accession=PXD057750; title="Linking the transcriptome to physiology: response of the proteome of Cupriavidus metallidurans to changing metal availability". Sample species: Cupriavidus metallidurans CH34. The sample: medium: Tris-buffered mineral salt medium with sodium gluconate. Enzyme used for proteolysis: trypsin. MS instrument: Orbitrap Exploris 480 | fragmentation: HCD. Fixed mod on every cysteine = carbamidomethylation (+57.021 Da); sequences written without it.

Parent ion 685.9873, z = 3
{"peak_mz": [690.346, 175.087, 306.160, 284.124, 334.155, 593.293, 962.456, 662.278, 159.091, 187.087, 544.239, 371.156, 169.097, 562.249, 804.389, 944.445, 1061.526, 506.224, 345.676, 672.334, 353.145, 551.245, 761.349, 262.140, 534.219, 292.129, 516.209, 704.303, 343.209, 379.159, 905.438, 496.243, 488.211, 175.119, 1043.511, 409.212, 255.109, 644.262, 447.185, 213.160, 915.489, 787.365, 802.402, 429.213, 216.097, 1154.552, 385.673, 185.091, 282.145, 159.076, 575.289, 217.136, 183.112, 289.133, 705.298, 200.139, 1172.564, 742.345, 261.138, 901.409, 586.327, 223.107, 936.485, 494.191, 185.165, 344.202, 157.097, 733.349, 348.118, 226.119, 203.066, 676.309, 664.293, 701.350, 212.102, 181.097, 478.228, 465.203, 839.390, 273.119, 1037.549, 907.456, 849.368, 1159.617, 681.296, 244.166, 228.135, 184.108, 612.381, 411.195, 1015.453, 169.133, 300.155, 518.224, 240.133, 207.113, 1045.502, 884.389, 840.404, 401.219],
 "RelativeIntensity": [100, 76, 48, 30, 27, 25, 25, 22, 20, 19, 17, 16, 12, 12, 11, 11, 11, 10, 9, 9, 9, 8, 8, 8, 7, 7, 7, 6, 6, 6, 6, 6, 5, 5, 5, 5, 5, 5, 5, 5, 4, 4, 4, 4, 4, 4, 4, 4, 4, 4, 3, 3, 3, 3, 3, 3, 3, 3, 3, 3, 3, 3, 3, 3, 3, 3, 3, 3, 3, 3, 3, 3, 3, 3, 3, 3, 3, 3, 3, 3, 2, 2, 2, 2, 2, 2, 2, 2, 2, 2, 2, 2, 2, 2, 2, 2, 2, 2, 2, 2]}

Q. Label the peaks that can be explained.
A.
262.14,y2
409.21,y3
496.24,y4
593.29,y5
690.35,y6
345.68,y6++
804.39,y7
905.44,y8
962.46,y9
1061.53,y10
334.16,b2
704.30,b6
478.23,y4-H2O
672.33,y6-H2O
787.37,y7-NH3
944.45,y9-H2O
1043.51,y10-H2O
1172.56,y11-NH3
306.16,a2
676.31,a6
157.10,int(VG)
159.08,int(GT)
169.10,int(PA)
184.11,int(NP-CO)
185.09,int(PS)
200.14,int(QV-CO)
203.07,int(DS)
212.10,int(NP)
216.10,int(TN)
228.14,int(QV)
255.11,int(GTN-H2O)
273.12,int(GTN)
282.15,int(PPS)
284.12,int(PAD)
292.13,int(YQ)
371.16,int(PADS)
379.16,int(SYQ)
429.21,int(PPSF)
447.19,int(PSFD)
494.19,int(DSYQ)
534.22,int(PADSY)
544.24,int(PPSFD)
662.28,int(PADSYQ)
159.09,Imm-W

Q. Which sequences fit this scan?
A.
  FWPADSYQVGTNPPSFDK	0.99
Likely also present: LVMLLTDSPNIR, 2+, precursor 686.39. Ions: y1 175.12, b2 213.16, b3 344.20, y5 586.33, y7 802.40, y8 915.49, y10 1159.62